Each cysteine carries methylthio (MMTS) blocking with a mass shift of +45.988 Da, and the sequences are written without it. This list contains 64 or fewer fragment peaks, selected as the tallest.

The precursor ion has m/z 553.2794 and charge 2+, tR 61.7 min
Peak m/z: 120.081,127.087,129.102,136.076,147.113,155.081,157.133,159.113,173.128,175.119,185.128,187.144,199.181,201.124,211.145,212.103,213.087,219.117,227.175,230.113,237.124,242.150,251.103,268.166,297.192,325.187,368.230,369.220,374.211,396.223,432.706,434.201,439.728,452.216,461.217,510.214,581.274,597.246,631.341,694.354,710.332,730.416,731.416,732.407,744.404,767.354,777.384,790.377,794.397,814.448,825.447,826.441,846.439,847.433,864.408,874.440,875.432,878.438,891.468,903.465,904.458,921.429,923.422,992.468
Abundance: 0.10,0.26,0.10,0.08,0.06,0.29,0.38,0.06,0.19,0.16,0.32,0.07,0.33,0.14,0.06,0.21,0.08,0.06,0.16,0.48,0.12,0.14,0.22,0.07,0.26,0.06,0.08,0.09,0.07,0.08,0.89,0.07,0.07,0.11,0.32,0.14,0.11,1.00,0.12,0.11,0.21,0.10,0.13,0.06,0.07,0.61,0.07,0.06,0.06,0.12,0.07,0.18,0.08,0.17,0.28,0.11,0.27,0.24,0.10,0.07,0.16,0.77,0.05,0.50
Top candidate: IAGPGLSSCVR, probability 99%
PTMs: only the fixed ones; Chemical formula: C45H80N14O14S2; Theoretical neutral mass: 1104.5420 Da; Error: +2.0 ppm; Share of listed intensity explained: 59%; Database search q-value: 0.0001; From protein: Filamin B (Flnb, A0A0G2JXT8); Protein positions: 1426-1436; Taxon: Rattus norvegicus
Peak labels:
597.246  y5+
432.706  y8++
921.429  y9+
767.354  y7+
992.468  y10+
157.133  a2+
185.128  b2+
461.217  y9++
155.081  int(GP)
864.408  y8+
127.087  int(GP-CO)
212.103  int(GPG)
710.332  y6+
173.128  int(LS-CO)
175.119  y1+
510.214  y4+
201.124  int(LS)
242.150  b3+
452.216  y9-H2O++
368.230  a5+
396.223  b5+
268.166  int(PGL)
325.187  int(GPGL)

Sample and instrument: The material is from Rattus norvegicus. Recorded for this sample: strain: BXH6 recombinant inbred; material: liver; genotype: Tuft1 nonsense mutant. Enzyme: trypsin. For these measurements the instrument was Orbitrap Exploris 480 and fragmentation was done by HCD.